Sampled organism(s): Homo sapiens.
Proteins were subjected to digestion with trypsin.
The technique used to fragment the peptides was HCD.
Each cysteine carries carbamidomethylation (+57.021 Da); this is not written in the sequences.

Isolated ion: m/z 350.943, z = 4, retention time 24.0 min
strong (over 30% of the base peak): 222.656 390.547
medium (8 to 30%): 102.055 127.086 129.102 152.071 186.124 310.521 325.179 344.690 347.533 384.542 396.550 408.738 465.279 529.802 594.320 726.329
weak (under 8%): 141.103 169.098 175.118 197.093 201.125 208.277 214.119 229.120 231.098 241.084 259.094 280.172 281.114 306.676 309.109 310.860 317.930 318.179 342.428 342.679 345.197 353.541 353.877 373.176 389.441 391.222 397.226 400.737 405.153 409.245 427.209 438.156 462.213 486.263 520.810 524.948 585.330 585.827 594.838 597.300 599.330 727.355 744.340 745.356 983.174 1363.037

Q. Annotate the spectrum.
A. 175.118 is y1 | 222.656 is y3(2+) | 280.172 is y4(2+) | 344.690 is y5(2+) | 408.738 is y6(2+) | 465.279 is y7(2+) | 310.521 is y7(3+) | 529.802 is y8(2+) | 353.541 is y8(3+) | 594.320 is y9(2+) | 396.550 is y9(3+) | 214.119 is b2 | 197.093 is b2-17 | 186.124 is a2 | 201.125 is internal VE-28 | 229.120 is internal VE | 231.098 is internal EE-28 | 259.094 is internal EE | 102.055 is Imm-E | 353.877 is y8(3+)+i

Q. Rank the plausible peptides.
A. NVEELKEDLRR [secure, 99%]

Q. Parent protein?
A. Glucosylceramide transporter ABCA12 (ABCA12, Q86UK0), residues 561 to 571.

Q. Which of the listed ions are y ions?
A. y1, y3, y4, y5, y6, y7, y8 and y9.

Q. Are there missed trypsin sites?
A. 2 altogether: after K6 and R10.

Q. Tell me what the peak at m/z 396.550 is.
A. m/z 396.550 is due to y9(3+), that is, the last 9 residues (EELKEDLRR), charge 3+.